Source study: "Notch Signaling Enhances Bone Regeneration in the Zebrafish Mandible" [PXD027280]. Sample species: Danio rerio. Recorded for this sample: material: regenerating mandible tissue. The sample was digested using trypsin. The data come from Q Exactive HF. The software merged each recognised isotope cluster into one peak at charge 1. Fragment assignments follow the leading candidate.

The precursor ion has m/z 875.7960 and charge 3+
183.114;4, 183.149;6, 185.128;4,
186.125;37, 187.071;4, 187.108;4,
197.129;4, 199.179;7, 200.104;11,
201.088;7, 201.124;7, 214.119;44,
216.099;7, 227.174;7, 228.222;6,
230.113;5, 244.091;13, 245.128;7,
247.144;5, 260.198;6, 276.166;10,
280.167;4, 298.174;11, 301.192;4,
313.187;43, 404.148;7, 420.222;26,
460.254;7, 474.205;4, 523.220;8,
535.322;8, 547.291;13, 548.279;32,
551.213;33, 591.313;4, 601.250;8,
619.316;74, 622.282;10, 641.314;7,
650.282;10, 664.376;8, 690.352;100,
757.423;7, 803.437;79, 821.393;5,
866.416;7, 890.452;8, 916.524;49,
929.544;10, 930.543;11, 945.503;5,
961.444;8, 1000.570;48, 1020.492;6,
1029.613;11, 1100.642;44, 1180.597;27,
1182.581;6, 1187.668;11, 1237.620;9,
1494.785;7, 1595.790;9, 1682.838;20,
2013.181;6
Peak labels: 183.114 internal-LS-18; 185.128 internal-AL; 186.125 a2; 187.108 internal-SV; 199.179 internal-LL-28; 200.104 internal-AQ; 201.124 internal-LS; 214.119 b2; 227.174 internal-LL; 247.144 internal-VF; 276.166 y2; 280.167 internal-SPL-18; 298.174 internal-SPL; 313.187 b3; 420.222 y4; 460.254 b4; 547.291 b5; 548.279 y5; 619.316 y6; 690.352 y7; 757.423 b7; 803.437 y8; 916.524 y9; 1029.613 y10; 1100.642 y11; 1187.668 y12; 1494.785 y14; 1595.790 y15; 1682.838 y16
Possible peptides:
1. NVVFSPLSVSTC(+57.02)FSALLLAAQGSTR, 99%
Mods: carbamidomethylation on C12 | Elemental formula: C116H189N31O36S | Mass error: +1.1 ppm | Share of listed intensity explained: 68% | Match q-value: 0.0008 | Protein match: Protein Z-dependent protease inhibitor (serpina10b, A0AC58HPB1) | Residues: 53-77 | Stretches of unproven order: N1-V2, P6-L7, S8-V9, C12-F13, G22-S23, T24-R25